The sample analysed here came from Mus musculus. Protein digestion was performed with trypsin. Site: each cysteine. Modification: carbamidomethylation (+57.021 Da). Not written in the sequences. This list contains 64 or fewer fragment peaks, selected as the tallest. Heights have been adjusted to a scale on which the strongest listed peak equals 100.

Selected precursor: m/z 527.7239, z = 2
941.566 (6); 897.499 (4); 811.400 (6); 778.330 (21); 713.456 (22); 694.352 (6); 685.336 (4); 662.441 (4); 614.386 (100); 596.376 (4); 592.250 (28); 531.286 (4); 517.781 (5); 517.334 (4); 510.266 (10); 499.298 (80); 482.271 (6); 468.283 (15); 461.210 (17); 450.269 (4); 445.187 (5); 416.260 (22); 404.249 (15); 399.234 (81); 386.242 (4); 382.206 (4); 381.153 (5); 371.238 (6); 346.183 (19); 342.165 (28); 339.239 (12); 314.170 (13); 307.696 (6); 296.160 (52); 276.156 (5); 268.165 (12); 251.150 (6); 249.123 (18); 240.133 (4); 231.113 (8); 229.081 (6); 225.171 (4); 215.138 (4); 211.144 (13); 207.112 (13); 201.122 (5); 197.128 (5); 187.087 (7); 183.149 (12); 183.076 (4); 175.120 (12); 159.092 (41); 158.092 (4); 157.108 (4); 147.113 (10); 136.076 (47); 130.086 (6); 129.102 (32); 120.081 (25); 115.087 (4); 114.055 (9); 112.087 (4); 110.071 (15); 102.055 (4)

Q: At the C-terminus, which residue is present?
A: Arginine, symbol R.

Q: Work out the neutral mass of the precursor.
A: 1053.433 Da; that is (m/z − 1.00728) times 2.

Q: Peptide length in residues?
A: 8 amino acid residues.

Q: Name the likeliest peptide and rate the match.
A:
- EFWMDGNR (0.99)

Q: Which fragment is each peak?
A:
102.055  a1
112.087  imm. R-NH3
120.081  imm. F
157.108  y1-H2O
158.092  y1-NH3
159.092  imm. W
175.120  y1
249.123  a2
346.183  y3
381.153  y6-NH3(2+)
445.187  b3-H2O
461.210  y4
592.250  y5
778.330  y6

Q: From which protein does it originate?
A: Erbin (Erbin, Q80TH2), residues 211 to 218.

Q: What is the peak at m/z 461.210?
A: It is y4 at m/z 461.210: the last 4 residues (DGNR), charge 1+.